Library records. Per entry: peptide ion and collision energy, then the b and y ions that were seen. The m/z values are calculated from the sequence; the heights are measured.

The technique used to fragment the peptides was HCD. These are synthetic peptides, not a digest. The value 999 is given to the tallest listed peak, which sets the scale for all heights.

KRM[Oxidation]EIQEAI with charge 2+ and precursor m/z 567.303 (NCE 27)
132.102	108	y1
203.139	140	y2
332.182	33	y3
337.686	18	b5²⁺
401.716	80	b6²⁺
460.240	28	y4
466.237	536	b7²⁺
501.755	999	b8²⁺
561.281	49	b4
674.365	138	b5
802.424	178	b6
931.467	118	b7
1002.504	84	b8
1005.503	25	y8

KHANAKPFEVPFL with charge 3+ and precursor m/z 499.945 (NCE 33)
132.102	765	y1
266.161	150	b2
279.170	224	y2
325.690	12	b6²⁺
337.198	100	b3
374.217	32	b7²⁺
376.223	176	y3
447.751	82	b8²⁺
451.241	28	b4
512.272	359	b9²⁺
522.278	151	b5
524.297	7	y9²⁺
561.806	999	b10²⁺
610.333	205	b11²⁺
650.373	109	b6
683.867	90	b12²⁺
685.367	9	y12²⁺
747.426	40	b7
894.494	49	b8
1023.537	32	b9
1122.605	36	b10

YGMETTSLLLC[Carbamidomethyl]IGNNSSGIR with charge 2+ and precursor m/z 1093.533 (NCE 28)
175.119	84	y1
221.092	38	b2
345.224	52	y3
352.133	51	b3
432.257	76	y4
481.175	104	b4
519.289	75	y5
582.223	38	b5
633.331	67	y6
683.271	41	b6
747.374	117	y7
770.303	13	b7
804.396	709	y8
883.387	106	b8
917.480	350	y9
996.471	155	b9
1077.511	999	y10
1109.555	90	b10
1190.595	812	y11
1269.585	40	b11
1303.679	592	y12
1416.763	144	y13
1503.795	180	y14
1604.842	81	y15
1705.890	36	y16

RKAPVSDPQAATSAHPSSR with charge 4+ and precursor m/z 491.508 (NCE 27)
175.119	7	y1
223.622	37	y4²⁺
227.150	19	b4²⁺
262.151	5	y2
276.684	103	b5²⁺
285.203	5	b2
292.151	35	y5²⁺
320.200	56	b6²⁺
327.670	12	y6²⁺
349.183	9	y3
356.240	23	b3
371.186	26	y7²⁺
371.520	6	y11³⁺
377.714	476	b7²⁺
403.871	999	y12³⁺
421.709	90	y8²⁺
426.240	39	b8²⁺
442.213	64	y13³⁺
446.236	358	y4
457.228	187	y9²⁺
490.270	146	b9²⁺
492.746	409	y10²⁺
506.599	46	b15³⁺
525.788	79	b10²⁺
536.597	14	y16³⁺
552.362	58	b5
556.776	96	y11²⁺
561.307	29	b11²⁺
583.295	67	y5
605.302	671	y12²⁺
611.831	6	b12²⁺
639.394	56	b6
654.332	26	y6
655.347	19	b13²⁺
662.816	61	y13²⁺
690.865	35	b14²⁺
706.332	107	y14²⁺
741.364	43	y7
754.421	488	b7
759.395	9	b15²⁺
842.411	44	y8
913.449	32	y9
984.486	46	y10

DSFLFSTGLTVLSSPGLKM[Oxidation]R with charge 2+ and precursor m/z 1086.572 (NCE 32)
175.119	135	y1
350.135	999	b3
463.219	911	b4
610.287	195	b5
717.408	333	y6
804.440	337	y7
891.472	588	y8
1004.556	556	y9
1103.624	309	y10
1204.672	621	y11
1374.777	264	y13
1562.857	387	y15